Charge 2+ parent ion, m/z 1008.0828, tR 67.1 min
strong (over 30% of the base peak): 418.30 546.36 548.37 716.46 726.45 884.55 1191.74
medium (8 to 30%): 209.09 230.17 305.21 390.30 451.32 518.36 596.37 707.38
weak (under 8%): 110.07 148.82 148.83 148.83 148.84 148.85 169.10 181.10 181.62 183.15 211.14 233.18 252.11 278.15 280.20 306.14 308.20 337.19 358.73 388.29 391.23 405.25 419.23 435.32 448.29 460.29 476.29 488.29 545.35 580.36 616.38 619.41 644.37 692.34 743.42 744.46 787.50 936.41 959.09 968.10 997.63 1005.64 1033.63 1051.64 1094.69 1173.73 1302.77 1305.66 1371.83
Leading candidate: (tmtpro)-LQPT(ph)PPIPAPAPK(tmtpro)
Probability: 0.99
Lower-ranked matches: none close
Formula: C79[13C]14H154N17[15N]4O25P
Error: -0.1 ppm
From protein: B-cell CLL/lymphoma 9 protein (BCL9, O00512)
Location: 254-266
Order not fixed by the main ion series: P3-T4
Ions assigned: PA internal (169.10) | PI-CO internal (183.15) | PI internal (211.14) | tag ion (305.21) | PPI internal (308.20) | PAPA internal (337.19) | a1 (390.30) | PPIP internal (405.25) | b1 (418.30) | y1 (451.32) | PPIPA internal (476.29) | a2 (518.36) | b2 (546.36) | y2 (548.37) | y9++ (596.37) | y3 (619.41) | y4 (716.46) | b4-H3PO4 (726.45) | y5 (787.50) | y6 (884.55) | precursor-H3PO4++ (959.09) | y7 (997.63) | b7-H3PO4 (1033.63) | y8 (1094.69) | y9 (1191.74) | y11-H3PO4 (1371.83)

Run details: Species of origin: Homo sapiens. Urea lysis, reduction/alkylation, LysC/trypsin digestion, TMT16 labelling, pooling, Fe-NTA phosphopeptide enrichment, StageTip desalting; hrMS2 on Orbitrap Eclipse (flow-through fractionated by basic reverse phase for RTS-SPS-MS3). Sample conditions: strain: RPE1; material: cells; tmt mix: wild type and Cdh1 mutant, barasertib and untreated. For digestion, trypsin was used. Recorded with HCD fragmentation (instrument: Orbitrap Eclipse).